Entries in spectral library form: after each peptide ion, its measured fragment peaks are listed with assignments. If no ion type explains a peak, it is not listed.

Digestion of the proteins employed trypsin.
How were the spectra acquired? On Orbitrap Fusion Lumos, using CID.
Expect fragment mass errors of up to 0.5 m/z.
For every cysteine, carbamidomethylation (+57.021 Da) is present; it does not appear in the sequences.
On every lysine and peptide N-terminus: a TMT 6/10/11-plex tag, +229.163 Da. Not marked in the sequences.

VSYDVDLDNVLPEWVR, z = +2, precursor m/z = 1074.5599
- 329.3  6.1 = b1
- 416.3  5.4 = b2
- 460.3  10.3 = y3
- 579.4  4.6 = b3
- 686.5  45.3 = y5
- 687.5  14.3 = y5+i
- 694.5  70.3 = b4
- 695.5  20.3 = b4+i
- 793.5  10.6 = b5
- 799.6  19.9 = y6
- 800.5  8.4 = y6+i
- 898.6  6.6 = y7
- 908.5  75.1 = b6
- 909.5  27.7 = b6+i
- 995.6  5.2 = y8-17
- 1012.7  100.0 = y8
- 1013.6  53.4 = y8+i
- 1021.6  14.7 = b7
- 1127.7  10.8 = y9
- 1128.7  5.8 = y9+i
- 1136.7  68.6 = b8
- 1137.7  33.4 = b8+i
- 1240.8  64.9 = y10
- 1241.8  44.2 = y10+i
- 1250.7  10.8 = b9
- 1251.7  8.5 = b9+i
- 1321.8  4.6 = a10
- 1349.8  23.2 = b10
- 1350.8  15.9 = b10+i
- 1355.8  17.6 = y11
- 1356.8  11.3 = y11+i
- 1454.9  50.1 = y12
- 1455.9  36.2 = y12+i
- 1462.9  42.5 = b11
- 1463.9  29.1 = b11+i
- 1569.9  8.9 = y13
- 1570.9  6.5 = y13+i
- 1689.0  5.6 = b13
- 1733.0  5.0 = y14
- 1734.0  5.0 = y14+i
- 1820.0  18.9 = y15
- 1821.0  16.9 = y15+i
Probability correct: 99%